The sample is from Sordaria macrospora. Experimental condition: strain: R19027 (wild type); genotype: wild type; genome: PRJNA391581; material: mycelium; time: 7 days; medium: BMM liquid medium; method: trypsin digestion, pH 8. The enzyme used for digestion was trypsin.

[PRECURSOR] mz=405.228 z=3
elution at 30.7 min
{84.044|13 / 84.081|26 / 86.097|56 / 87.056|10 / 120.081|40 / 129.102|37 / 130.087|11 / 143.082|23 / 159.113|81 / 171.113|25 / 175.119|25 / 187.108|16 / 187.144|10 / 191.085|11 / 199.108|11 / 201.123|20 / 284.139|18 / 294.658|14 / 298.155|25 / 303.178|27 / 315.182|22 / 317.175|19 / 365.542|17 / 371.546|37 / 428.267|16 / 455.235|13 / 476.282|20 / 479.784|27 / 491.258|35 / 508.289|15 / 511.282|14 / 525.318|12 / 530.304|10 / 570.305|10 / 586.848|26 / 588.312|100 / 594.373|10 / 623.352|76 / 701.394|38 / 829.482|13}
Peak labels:
  175.119 y1 +R
  303.178 y3 +AG
  491.258 y5 +ST
  588.312 y6 +P
  294.658 y6(2+)
  701.394 y7 +L
  829.482 y8 +K
  508.289 y9(2+) +W
  371.546 y10(3+) +P
  199.108 b2 +TP
  570.305 y6-H2O
  511.282 b10-H2O(2+)
  171.113 a2
  428.267 internal WKL
  525.318 internal PWKL
  84.081 immonium K-NH3
  86.097 immonium L/I
Best hit: TPWKLPSTAGR
Confidence: 0.99
Alternative assignments: none
Modified residues: none
Chemical formula: C55H88N16O15
Theoretical neutral mass: 1212.6615 Da
Matched intensity: 46%
Backbone bonds with an ion: 8 of 10
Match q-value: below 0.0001
Observed mass: 1212.662 Da
Order not shown by the fragments: S7-T8, A9-G10